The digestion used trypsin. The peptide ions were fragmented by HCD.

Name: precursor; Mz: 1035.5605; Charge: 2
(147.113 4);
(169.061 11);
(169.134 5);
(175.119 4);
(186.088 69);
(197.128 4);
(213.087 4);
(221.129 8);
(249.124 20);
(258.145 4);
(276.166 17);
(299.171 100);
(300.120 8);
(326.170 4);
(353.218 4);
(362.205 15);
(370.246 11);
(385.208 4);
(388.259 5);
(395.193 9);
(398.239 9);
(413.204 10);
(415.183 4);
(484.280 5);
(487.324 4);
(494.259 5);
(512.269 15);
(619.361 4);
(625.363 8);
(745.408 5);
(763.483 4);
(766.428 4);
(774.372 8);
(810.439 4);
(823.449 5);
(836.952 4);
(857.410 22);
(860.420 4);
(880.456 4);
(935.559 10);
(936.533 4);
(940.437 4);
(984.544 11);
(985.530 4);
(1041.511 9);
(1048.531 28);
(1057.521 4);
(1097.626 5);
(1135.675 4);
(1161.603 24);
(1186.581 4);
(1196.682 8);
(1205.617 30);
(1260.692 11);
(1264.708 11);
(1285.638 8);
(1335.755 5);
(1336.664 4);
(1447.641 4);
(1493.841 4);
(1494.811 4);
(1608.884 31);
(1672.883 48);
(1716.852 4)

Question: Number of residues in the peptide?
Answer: A total of 19 residues.

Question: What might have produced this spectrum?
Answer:
1) GQLVPDSIVIGM[Oxidation]VEEVLQK (prob. 99%)

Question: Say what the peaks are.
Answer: 147.113 y1; 169.061 b2-NH3; 169.134 internal VP-CO; 186.088 b2; 197.128 internal VP; 213.087 internal PD; 258.145 y2-NH3; 299.171 b3; 300.120 internal PDS; 370.246 y3-H2O; 388.259 y3; 398.239 b4; 413.204 internal PDSI; 487.324 y4; 512.269 internal PDSIV; 745.408 y6; 810.439 b8; 836.952 y15(2+); 1048.531 y9; 1097.626 y10-CH4SO; 1196.682 y11-CH4SO; 1260.692 y11; 1608.884 y15-CH4SO; 1672.883 y15

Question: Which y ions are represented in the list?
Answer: y1, y3, y4, y6, y9, y11 and y15.

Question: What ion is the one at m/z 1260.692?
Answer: mz=1260.692; ion=y11; description=the last 11 residues (VIGMVEEVLQK), charge 1+